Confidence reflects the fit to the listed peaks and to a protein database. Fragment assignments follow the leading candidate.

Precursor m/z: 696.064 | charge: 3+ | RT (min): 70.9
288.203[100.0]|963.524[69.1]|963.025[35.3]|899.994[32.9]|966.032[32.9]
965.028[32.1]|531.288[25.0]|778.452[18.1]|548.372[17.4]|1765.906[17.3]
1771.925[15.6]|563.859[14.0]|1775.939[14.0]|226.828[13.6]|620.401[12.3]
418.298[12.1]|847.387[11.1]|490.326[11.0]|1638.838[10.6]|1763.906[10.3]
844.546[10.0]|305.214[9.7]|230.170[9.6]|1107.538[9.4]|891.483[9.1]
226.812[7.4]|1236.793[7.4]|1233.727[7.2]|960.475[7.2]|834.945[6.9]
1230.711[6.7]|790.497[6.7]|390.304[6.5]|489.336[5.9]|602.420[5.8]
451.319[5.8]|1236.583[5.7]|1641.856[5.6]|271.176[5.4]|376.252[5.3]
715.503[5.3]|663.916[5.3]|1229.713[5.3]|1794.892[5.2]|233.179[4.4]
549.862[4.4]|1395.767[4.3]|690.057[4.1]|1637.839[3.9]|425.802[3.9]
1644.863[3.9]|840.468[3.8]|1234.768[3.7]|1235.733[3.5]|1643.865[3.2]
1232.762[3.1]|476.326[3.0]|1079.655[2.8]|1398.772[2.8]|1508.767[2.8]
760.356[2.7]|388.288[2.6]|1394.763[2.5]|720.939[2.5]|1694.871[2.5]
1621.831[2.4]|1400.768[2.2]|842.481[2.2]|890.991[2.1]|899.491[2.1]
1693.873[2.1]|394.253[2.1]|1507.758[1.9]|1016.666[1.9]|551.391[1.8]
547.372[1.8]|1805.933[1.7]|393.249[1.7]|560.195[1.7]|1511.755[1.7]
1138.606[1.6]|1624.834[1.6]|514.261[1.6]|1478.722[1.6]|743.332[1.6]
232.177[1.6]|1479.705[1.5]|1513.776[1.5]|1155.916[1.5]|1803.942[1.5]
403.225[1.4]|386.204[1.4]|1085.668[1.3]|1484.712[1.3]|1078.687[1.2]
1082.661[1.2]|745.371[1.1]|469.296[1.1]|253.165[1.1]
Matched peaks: 288.203 y2 | 403.225 y3 | 531.288 y4 | 760.356 y6 | 847.387 y7 | 960.475 y8 | 1107.538 y9 | 1236.583 y10 | 834.945 y11++ | 418.298 b1 | 425.802 b2++ | 490.326 b3++ | 563.859 b4++ | 620.401 b5++ | 663.916 b6++ | 720.939 b7++ | 778.452 b8++ | 842.481 b9++ | 899.994 b10++ | 271.176 y2-NH3 | 386.204 y3-NH3 | 514.261 y4-NH3 | 743.332 y6-NH3 | 890.991 b10-H2O++ | 891.483 b10-NH3++ | 390.304 a1 | 690.057 precursor-H2O+++ | 305.214 intact tag
Peptide candidates:
1) [+304.2071]-IK[+304.2071]EFLSNDQDIR | 99%
Mods: a TMTpro tag on the N-terminus and a TMTpro tag on K2
Matched intensity: 41%
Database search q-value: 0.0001
Order taken from the database: I11-R12
Likely co-fragmented peptide: [+304.2071]-ALILEPK[+304.2071] (2+, m/z 696.46): 451.319 y1 | 489.336 b2 | 548.372 y2 | 602.420 b3 | 715.503 b4 | 790.497 y4 | 844.546 b5 | 1016.666 y6

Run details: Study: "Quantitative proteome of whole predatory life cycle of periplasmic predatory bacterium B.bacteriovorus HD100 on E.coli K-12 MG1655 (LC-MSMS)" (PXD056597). The biological source of the sample is Bdellovibrio bacteriovorus HD100. Enzyme: trypsin. Instrument for these spectra: Orbitrap Fusion Lumos.